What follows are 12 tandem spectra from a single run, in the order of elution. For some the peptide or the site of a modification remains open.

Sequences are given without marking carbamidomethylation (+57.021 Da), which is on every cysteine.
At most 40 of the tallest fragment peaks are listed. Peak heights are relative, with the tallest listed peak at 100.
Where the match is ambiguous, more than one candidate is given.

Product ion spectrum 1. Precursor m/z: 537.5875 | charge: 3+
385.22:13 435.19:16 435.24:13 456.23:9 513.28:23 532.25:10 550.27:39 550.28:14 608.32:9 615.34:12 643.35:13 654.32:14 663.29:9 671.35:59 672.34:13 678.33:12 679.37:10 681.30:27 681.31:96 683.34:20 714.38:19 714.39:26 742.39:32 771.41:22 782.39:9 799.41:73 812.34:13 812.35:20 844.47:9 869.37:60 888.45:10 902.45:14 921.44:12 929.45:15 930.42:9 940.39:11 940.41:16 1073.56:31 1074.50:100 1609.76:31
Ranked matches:
1) LRN(deam)QTGAGMMDCKK (90%)
2) LRNQ(deam)TGAGMMDCKK (10%)
The doubt is over which residue is modified.
Explained peaks, taking the likeliest candidate: {"435.24": "y3", "550.27": "y4", "681.31": "y5", "812.35": "y6", "869.37": "y7", "435.19": "y7 2+", "940.41": "y8", "385.22": "b3", "513.28": "b4", "671.35": "b6", "742.39": "b7", "799.41": "b8", "532.25": "y4-H2O", "663.29": "y5-H2O", "654.32": "b6-NH3", "782.39": "b8-NH3", "643.35": "a6", "714.39": "a7", "771.41": "a8"}

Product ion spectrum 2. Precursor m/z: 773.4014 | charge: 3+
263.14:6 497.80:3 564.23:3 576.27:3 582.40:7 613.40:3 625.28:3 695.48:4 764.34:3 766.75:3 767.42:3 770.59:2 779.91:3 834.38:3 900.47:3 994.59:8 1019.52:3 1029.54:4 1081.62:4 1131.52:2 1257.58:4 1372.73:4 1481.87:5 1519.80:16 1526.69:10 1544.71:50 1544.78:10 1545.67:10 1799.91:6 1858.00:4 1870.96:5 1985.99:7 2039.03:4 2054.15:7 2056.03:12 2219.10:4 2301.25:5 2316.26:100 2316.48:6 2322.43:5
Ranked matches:
1) VYANAAGNPSEYSPSN(deam)IPLKPK (85%)
2) anything else (15%)
Explained peaks: {"582.40": "y5", "695.48": "y6", "994.59": "y9", "497.80": "y9 2+", "1081.62": "y10", "1799.91": "y17", "900.47": "y17 2+", "1870.96": "y18", "2056.03": "y20", "2219.10": "y21", "263.14": "b2", "2039.03": "y20-NH3", "1019.52": "y20-H2O 2+"}

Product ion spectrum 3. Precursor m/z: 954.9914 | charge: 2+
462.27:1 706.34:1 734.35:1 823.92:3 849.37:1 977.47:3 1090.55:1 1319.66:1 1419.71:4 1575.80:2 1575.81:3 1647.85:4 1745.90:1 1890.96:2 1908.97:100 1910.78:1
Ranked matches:
1) YVAGVTDIIKN(deam)NSGDSVR (85%)
2) anything else (15%)
Explained peaks: {"734.35": "y7", "849.37": "y8", "977.47": "y9", "1090.55": "y10", "1419.71": "y13", "1575.80": "y15", "823.92": "y16 2+", "1745.90": "y17", "706.34": "b7", "1908.97": "prec"}

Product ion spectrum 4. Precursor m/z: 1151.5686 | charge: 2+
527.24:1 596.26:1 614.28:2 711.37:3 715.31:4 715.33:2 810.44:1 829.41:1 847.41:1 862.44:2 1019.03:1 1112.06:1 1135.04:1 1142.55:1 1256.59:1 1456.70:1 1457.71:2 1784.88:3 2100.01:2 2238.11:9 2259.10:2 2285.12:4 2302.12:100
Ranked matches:
1) TTVTDNTLSLQ(deam)GMEVSM(ox)TTKK (85%)
2) anything else (15%)
Explained peaks: {"711.37": "y6", "810.44": "y7", "1256.59": "y11", "1456.70": "y13", "1784.88": "y16", "2100.01": "y19", "614.28": "b6-H2O", "715.33": "b7-H2O", "829.41": "b8-NH3", "1142.55": "prec-H2O 2+", "2302.12": "prec", "1457.71": "y13 isotope"}

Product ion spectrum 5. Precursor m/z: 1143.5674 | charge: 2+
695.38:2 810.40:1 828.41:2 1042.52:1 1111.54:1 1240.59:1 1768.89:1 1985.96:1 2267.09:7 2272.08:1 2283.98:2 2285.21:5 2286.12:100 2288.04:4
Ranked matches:
1) TTVTDNTLSLQ(deam)GMEVSMTTKK (90%)
Explained peaks: {"695.38": "y6", "1111.54": "y10", "1240.59": "y11", "1768.89": "y16", "1042.52": "y19 2+", "828.41": "b8-H2O", "2286.12": "prec"}

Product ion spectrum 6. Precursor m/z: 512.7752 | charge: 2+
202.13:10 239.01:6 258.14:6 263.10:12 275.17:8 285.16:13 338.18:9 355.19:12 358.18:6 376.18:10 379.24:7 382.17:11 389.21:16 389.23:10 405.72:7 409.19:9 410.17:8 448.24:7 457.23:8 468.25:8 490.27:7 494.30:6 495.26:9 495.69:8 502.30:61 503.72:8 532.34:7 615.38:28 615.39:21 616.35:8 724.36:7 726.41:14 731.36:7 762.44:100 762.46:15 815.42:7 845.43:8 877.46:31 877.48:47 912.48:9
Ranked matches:
1) FN(deam)FLLNQK (99%)
Explained peaks: {"275.17": "y2", "389.21": "y3", "502.30": "y4", "615.38": "y5", "762.44": "y6", "877.48": "y7", "263.10": "b2", "410.17": "b3", "258.14": "y2-NH3", "382.17": "a3", "376.18": "N(deam)FL internal"}

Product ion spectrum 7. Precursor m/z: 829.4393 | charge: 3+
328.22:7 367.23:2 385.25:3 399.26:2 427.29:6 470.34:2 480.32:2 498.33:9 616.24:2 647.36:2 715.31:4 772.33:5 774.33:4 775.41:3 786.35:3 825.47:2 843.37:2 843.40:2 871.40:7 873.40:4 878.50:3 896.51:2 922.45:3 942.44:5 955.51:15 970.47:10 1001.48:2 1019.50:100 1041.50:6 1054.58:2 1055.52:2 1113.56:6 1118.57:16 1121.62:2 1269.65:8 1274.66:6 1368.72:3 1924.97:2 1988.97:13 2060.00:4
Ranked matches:
1) TLIVAPQ(deam)TAGCVGVVPM(ox)QCLQVK (95%)
Explained peaks: {"647.36": "y5", "775.41": "y6", "922.45": "y7", "1019.50": "y8", "1118.57": "y9", "1274.66": "y11", "1988.97": "y18", "2060.00": "y19", "328.22": "b3", "427.29": "b4", "498.33": "b5", "825.47": "b8", "896.51": "b9", "1113.56": "b11", "1269.65": "b13", "1368.72": "b14", "955.51": "y8-CH4SO", "1054.58": "y9-CH4SO", "1924.97": "y18-CH4SO", "480.32": "b5-H2O", "878.50": "b9-H2O", "470.34": "a5", "616.24": "PQ(deam)TAGC internal", "774.33": "PM(ox)QCLQ internal"}

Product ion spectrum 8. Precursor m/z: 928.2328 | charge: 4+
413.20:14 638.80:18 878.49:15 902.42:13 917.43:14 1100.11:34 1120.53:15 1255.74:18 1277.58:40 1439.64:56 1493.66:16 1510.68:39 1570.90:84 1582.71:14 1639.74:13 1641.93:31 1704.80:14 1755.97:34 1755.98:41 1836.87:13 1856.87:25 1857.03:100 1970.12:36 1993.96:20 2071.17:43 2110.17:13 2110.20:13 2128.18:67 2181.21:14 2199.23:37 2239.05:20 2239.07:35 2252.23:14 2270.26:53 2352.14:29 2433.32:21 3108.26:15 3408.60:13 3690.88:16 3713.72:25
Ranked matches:
1) QLTFNTQSNNQYAAGTLTNAPFAPIALTDKDKVR as its M+1 isotope (75%)
2) anything else (25%)
Explained peaks: {"1255.74": "y11", "1570.90": "y14", "1641.93": "y15", "1755.98": "y16", "878.49": "y16 2+", "1857.03": "y17", "1970.12": "y18", "2071.17": "y19", "2128.18": "y20", "2199.23": "y21", "1100.11": "y21 2+", "2270.26": "y22", "2433.32": "y23", "1439.64": "b12", "1510.68": "b13", "2110.17": "y20-H2O", "2181.21": "y21-H2O", "2252.23": "y22-H2O", "1493.66": "b13-NH3"}

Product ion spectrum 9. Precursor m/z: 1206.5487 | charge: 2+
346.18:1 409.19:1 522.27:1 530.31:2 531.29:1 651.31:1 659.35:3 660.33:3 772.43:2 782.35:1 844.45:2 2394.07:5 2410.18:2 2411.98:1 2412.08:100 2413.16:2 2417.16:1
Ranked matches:
1) GFGFIEMNDDEGQQAIEALNGR as its M+1 isotope (30%)
2) GFGFIEMNDDEGQ(deam)QAIEALNGR (15%)
3) GFGFIEMNDDEGQQ(deam)AIEALNGR (15%)
4) GFGFIEMN(deam)DDEGQQAIEALNGR (10%)
5) anything else (30%)
Explained peaks, taking the likeliest candidate: {"346.18": "y3", "530.31": "y5", "659.35": "y6", "772.43": "y7", "409.19": "b4", "522.27": "b5", "651.31": "b6", "782.35": "b7"}

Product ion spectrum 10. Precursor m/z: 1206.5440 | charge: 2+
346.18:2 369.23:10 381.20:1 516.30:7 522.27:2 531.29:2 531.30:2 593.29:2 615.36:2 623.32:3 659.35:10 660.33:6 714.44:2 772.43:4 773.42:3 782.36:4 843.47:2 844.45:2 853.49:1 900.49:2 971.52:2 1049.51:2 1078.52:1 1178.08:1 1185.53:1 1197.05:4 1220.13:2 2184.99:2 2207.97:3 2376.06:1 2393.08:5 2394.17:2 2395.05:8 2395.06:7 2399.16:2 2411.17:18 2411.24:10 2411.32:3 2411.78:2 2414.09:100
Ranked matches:
1) GFGFIEMNDDEGQ(deam)QAIEALNGR (20%)
2) GFGFIEMN(deam)DDEGQQAIEALNGR (10%)
3) GFGFIEMNDDEGQQAIEALN(deam)GR (10%)
4) anything else (60%)
The doubt is over which residue is modified.
Explained peaks, taking the likeliest candidate: {"346.18": "y3", "659.35": "y6", "772.43": "y7", "843.47": "y8", "971.52": "y9", "2207.97": "y20", "522.27": "b5", "782.36": "b7"}

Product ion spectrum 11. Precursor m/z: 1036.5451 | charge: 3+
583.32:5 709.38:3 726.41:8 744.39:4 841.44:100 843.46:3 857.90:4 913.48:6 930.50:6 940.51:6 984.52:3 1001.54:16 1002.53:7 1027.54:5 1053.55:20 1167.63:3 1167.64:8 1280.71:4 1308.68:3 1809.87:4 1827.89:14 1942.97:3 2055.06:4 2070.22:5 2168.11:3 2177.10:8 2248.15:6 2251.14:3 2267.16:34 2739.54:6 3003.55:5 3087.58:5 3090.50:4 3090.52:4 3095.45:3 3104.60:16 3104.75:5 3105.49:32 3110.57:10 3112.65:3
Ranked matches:
1) AIINSNLGFAPSNN(deam)GENIILNVPPLTEER (45%)
2) AIINSNLGFAPSNNGEN(deam)IILNVPPLTEER (10%)
3) AIINSNLGFAPSN(deam)NGENIILNVPPLTEER (10%)
4) AIINSNLGFAPSNNGENIILNVPPLTEER as its M+1 isotope (5%)
5) anything else (30%)
Explained peaks, taking the likeliest candidate: {"744.39": "y6", "841.44": "y7", "940.51": "y8", "1167.63": "y10", "1280.71": "y11", "726.41": "b7", "930.50": "b9", "1001.54": "b10", "1827.89": "b18", "2168.11": "b21", "2267.16": "b22", "709.38": "b7-NH3", "913.48": "b9-NH3", "984.52": "b10-NH3", "1809.87": "b18-H2O"}

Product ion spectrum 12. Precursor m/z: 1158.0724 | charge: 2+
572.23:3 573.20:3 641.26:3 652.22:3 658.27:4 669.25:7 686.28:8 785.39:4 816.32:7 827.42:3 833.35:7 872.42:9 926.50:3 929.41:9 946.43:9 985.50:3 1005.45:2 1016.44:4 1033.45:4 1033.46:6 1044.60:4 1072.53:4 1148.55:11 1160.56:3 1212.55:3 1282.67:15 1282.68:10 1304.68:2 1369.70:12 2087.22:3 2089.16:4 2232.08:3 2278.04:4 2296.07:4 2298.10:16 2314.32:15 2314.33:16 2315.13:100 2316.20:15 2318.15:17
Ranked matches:
1) NN(deam)NDNIFLSPLSISTAFAM(ox)TK (35%)
2) NNN(deam)DNIFLSPLSISTAFAM(ox)TK (30%)
3) NNNDN(deam)IFLSPLSISTAFAM(ox)TK (20%)
4) anything else (15%)
The doubt is over which residue is modified.
Explained peaks, taking the likeliest candidate: {"785.39": "y7", "872.42": "y8", "985.50": "y9", "1072.53": "y10", "1282.67": "y12", "1369.70": "y13", "573.20": "b5", "686.28": "b6", "833.35": "b7", "946.43": "b8", "1033.46": "b9", "669.25": "b6-NH3", "816.32": "b7-NH3", "929.41": "b8-NH3", "1016.44": "b9-NH3", "2315.13": "prec"}

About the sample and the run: The sample is from Chryseobacterium nematophagum. Sample details: material: culture supernatant (secreted proteins); time: overnight culture; extract: TCA precipitation. The digesting enzyme was trypsin. MS instrument: timsTOF HT.